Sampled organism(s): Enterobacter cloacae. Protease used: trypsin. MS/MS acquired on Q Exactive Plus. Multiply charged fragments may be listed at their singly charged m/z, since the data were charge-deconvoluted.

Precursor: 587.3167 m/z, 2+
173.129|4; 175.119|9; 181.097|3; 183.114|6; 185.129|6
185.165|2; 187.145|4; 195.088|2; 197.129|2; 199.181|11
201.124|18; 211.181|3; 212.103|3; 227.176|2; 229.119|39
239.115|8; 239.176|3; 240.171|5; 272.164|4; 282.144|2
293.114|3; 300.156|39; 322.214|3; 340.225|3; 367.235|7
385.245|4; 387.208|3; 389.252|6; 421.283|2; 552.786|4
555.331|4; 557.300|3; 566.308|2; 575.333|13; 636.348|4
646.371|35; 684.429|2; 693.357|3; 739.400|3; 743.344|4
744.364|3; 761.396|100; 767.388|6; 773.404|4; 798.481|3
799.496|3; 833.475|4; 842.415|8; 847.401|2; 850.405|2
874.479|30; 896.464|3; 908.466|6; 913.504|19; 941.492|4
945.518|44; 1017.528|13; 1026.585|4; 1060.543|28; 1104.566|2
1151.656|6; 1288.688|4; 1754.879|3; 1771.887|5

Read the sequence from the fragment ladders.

The precursor is at m/z 587.3167, its charge is 2+, and its neutral mass is 1172.619 Da.

y series, read from the C-terminus, starting from water plus a proton (19.018):
y1 175.119: +156.101 = R
y3 389.252: +214.133 = a gap consistent with L/I + T
y4 575.333: +186.081 = W
y5 646.371: +71.038 = A
y6 761.396: +115.025 = D
y7 874.479: +113.083 = L/I
y8 945.518: +71.039 = A
y9 1060.543: +115.025 = D
MH+ - last y ion: 113.08 = L/I

b ladder, starting at 1.007 for a proton, read from the N-terminus:
b2 229.119: +228.112 = a gap consistent with D + L/I, or E + V, or M + P
b3 300.156: +71.037 = A

Result: LDALDAW<gap 214.133>R, incomplete where a mass is shown. I and L are not distinguished.

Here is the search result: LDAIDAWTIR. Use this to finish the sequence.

TI accounts for the 214.133 gap (calc. 214.132).
Peptide mass: 1172.619 Da (calculated).

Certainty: 0.99
Peak identities:
mz,ion
175.119,y1
389.252,y3
575.333,y4
646.371,y5
761.396,y6
874.479,y7
945.518,y8
1060.543,y9
229.119,b2
300.156,b3
744.364,y6-NH3
282.144,b3-H2O
201.124,a2
272.164,a3
185.129,int. AI